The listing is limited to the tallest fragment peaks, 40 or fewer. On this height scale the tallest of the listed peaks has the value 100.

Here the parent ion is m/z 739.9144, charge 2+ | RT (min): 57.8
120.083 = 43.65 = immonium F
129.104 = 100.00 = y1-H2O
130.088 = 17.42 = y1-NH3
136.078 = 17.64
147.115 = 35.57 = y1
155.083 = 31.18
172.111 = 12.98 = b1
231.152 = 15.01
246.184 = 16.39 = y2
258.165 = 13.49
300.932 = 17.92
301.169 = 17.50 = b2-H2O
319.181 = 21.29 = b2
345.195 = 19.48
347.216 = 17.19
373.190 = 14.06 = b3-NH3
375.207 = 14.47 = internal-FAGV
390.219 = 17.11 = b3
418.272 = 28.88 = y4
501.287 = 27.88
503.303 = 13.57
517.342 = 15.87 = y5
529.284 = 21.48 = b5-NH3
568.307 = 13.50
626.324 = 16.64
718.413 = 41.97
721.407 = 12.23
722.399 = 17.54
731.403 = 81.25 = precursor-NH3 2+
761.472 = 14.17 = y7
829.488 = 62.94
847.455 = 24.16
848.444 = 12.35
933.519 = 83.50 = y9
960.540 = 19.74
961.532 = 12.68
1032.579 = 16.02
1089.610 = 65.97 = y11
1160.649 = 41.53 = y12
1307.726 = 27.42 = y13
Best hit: (carb)-KFAGVGDMIVATVK [fairly high]
Modified residues: carbamylation on the N-terminus | Elemental formula: C66H111N17O19S | Monoisotopic mass: 1477.7963 Da | Error: +12.1 ppm | Explained intensity: 62% | Species: Leuconostoc gelidum | Observed mass: 1477.814 Da | Residues the ladder does not order: G4-V5, G6-D7, M8-I9, A11-T12

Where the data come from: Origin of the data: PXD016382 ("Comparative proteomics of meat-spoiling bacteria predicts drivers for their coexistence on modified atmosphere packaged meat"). Recorded for this sample: material: bacterial cells; medium: meat simulation medium; time: exponential growth phase. Enzymatic digestion was performed using trypsin. Spectra from Q Exactive HF-X, fragmentation method HCD.